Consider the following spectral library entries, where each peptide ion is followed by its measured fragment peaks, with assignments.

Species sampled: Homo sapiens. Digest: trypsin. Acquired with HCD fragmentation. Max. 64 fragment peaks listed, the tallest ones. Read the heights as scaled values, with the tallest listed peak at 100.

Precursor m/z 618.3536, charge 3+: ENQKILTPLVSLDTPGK
102.055; 8 "a1"
110.071; 9
115.087; 7
120.081; 68
123.465; 6
129.102; 45 "y1-H2O"
136.075; 21
143.118; 7
146.060; 7
159.092; 8
159.112; 7
173.128; 25 "internal SL-CO"
174.054; 9
183.149; 39 "internal PL-CO"
187.107; 6 "y2-NH3"
201.123; 9 "internal SL"
211.144; 23 "internal PL"
216.098; 6 "a2"
226.082; 7 "b2-H2O"
285.186; 5
301.187; 66 "y3"
310.213; 12 "internal PLV"
393.005; 5
402.234; 26 "y4"
440.749; 8
446.224; 9
447.255; 29
453.757; 8 "b8-H2O^2"
454.258; 9 "b8-H2O^2 isotope"
462.762; 6 "b8^2"
493.830; 7
493.855; 8
493.935; 26
510.300; 7 "b9-H2O^2"
513.793; 39 "y10^2"
517.258; 29 "y5"
534.270; 8
564.319; 6 "y11^2"
587.291; 6
604.281; 6
613.325; 10 "b5"
614.318; 8
630.342; 28 "y6"
647.351; 6
675.335; 7
681.277; 7
685.715; 9
699.367; 8 "y7-H2O"
704.342; 7
717.376; 100 "y7"
725.895; 10
726.414; 7 "b6"
767.713; 7
781.369; 7
782.387; 6
789.365; 8
809.448; 18 "b7-H2O"
816.442; 66 "y8"
827.452; 21 "b7"
857.414; 7
929.531; 10 "y9"
1026.568; 20 "y10"
1037.592; 9 "b9"
1905.801; 8
Confidence: 99%

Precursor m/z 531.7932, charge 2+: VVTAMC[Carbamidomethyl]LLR
101.072; 4
102.056; 2
104.053; 5 "imm M"
110.072; 17
115.087; 3
120.081; 22
127.087; 5
129.103; 13
130.065; 3
130.087; 9
136.076; 11
141.102; 3
143.118; 2
145.097; 9 "internal TA-CO"
147.113; 10
155.082; 3 "internal TA-H2O"
157.134; 10
158.093; 2 "y1-NH3"
159.092; 7
169.098; 3
171.113; 4
171.149; 68 "a2"
173.092; 7 "internal TA"
173.129; 7 "internal VT-CO"
175.119; 21 "y1"
183.113; 4 "internal VT-H2O"
183.149; 4
185.129; 8
185.165; 4
187.144; 7
191.118; 6
199.108; 3
199.144; 24 "b2"
199.181; 3 "internal LL-CO"
201.124; 10 "internal VT"
215.139; 3
217.134; 3
219.113; 8
227.176; 2 "internal LL"
248.161; 3
255.145; 5
272.173; 3
282.182; 4 "b3-H2O"
288.203; 5 "y2"
300.192; 4 "b3"
346.683; 3 "y5^2"
353.219; 3 "b4-H2O"
366.196; 4
401.288; 5 "y3"
417.192; 4
473.255; 3 "y8-H2O^2"
487.261; 3
561.319; 15 "y4"
597.769; 3
634.331; 3
654.310; 3
692.359; 27 "y5"
731.384; 16
763.396; 23 "y6"
820.416; 4
850.444; 3
864.444; 100 "y7"
874.429; 5
963.512; 8 "y8"
Confidence: 99%

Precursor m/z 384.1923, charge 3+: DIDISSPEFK
101.072; 1
102.056; 4 "imm E"
104.053; 3
110.072; 10
115.087; 1
120.081; 20 "imm F"
129.103; 15 "y1-H2O"
130.087; 8 "y1-NH3"
133.061; 2
136.076; 7
141.103; 7
147.113; 14 "y1"
155.082; 2
155.118; 2
156.102; 6
157.134; 3
158.093; 2
159.092; 1
166.087; 2
175.090; 2
175.119; 9
182.082; 1
183.113; 5
184.097; 2
185.092; 2 "internal SP"
185.129; 3
187.145; 3
197.129; 2
199.108; 8 "internal PE-CO"
201.088; 2
201.124; 100 "a2"
203.085; 2
203.121; 2
213.087; 2
215.122; 5
227.103; 16 "internal PE"
229.119; 23 "b2"
231.114; 2
249.124; 2
253.119; 2
260.642; 22 "y4^2"
262.152; 2
263.629; 3
270.145; 3
276.171; 4 "y2-H2O"
288.204; 3
294.182; 28 "y2"
298.140; 10
314.136; 2 "internal SPE"
316.151; 2 "a3"
344.146; 22 "b3"
374.172; 5 "internal PEF"
392.181; 2
405.214; 11 "y3-H2O"
409.221; 2
413.167; 5
423.224; 6 "y3"
457.230; 1 "b4"
484.257; 2
520.277; 24 "y4"
607.309; 5 "y5"
641.294; 8
658.323; 3
694.342; 7 "y6"
Confidence: 99%

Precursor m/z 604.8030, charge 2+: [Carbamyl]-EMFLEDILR
120.081; 25 "imm F"
129.102; 7
136.076; 6
145.061; 21 "a1"
147.113; 7
173.056; 100 "b1"
175.119; 26 "y1"
199.180; 5
200.139; 9
208.219; 3
213.893; 3
215.139; 6 "internal LE-CO"
233.095; 5
233.165; 8 "internal FL-CO"
243.133; 6 "internal LE"
251.121; 15 "internal MF-CO"
261.091; 6
261.160; 9 "internal FL"
264.284; 3
271.176; 9 "y2-NH3"
274.643; 3
276.102; 5 "a2"
277.383; 3
279.116; 7 "internal MF"
288.203; 8 "y2"
304.096; 27 "b2"
321.176; 3
332.488; 3
358.161; 15 "internal LED"
363.894; 3
377.057; 3
384.261; 3 "y3-NH3"
392.199; 3 "internal MFL"
398.013; 3
401.287; 33 "y3"
405.188; 6
451.165; 8 "b3"
465.023; 3
470.469; 3
499.288; 4 "y4-NH3"
516.314; 29 "y4"
550.691; 3
569.159; 3
576.121; 3
631.449; 3
645.356; 60 "y5"
711.856; 3
721.694; 3
742.130; 3
758.441; 70 "y6"
820.600; 3
866.007; 3
880.285; 3
900.396; 3
905.509; 57 "y7"
923.057; 3
1021.882; 3
1036.546; 32 "y8"
1075.340; 3
1103.006; 3
1107.135; 3
1141.419; 3
1193.451; 3
1203.308; 4
Confidence: 99%